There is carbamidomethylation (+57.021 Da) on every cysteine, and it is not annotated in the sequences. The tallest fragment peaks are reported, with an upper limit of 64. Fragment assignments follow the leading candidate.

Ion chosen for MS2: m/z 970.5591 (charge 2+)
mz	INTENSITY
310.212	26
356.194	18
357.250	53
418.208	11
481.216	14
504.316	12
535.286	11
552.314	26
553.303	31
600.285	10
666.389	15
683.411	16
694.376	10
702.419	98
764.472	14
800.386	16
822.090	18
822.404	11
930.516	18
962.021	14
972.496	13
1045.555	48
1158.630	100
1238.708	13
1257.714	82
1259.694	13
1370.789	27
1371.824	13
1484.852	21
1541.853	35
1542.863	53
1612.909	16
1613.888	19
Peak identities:
y10	1158.630
y6	702.419
y11	1257.714
y14 M+1	1542.863
y3	357.250
y9	1045.555
y14	1541.853
b6-17	553.303
y12	1370.789
b3-18	310.212
b6-18	552.314
y13	1484.852
y8	930.516
internal-IAGN	356.194
y15	1612.909
b7	683.411
b7-17	666.389
b8-18	764.472
b12	1238.708
y4	504.316
Peptide call: LTIAGNLVLDEVPTFPLK (0.99)
Molecular formula: C91H150N20O26
Calculated mass: 1939.1030 Da
Precursor mass error: +0.3 ppm
Bonds covered: 11 of 17
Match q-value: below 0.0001
Taxon: Myxococcus xanthus
Observed mass: 1939.104 Da
Order taken from the database: L1-I3, E11-V12, P13-T14, P16-K18

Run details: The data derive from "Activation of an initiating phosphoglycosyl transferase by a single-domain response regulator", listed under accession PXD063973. Taxonomy: Myxococcus xanthus DK 1622. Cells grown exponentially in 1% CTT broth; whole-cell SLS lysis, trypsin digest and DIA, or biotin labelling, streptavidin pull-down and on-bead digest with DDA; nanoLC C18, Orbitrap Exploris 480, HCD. Sample details: strain: DK1622 background; material: cells. Digestion: trypsin. Fragment spectra were generated by HCD and measured on Orbitrap Exploris 480.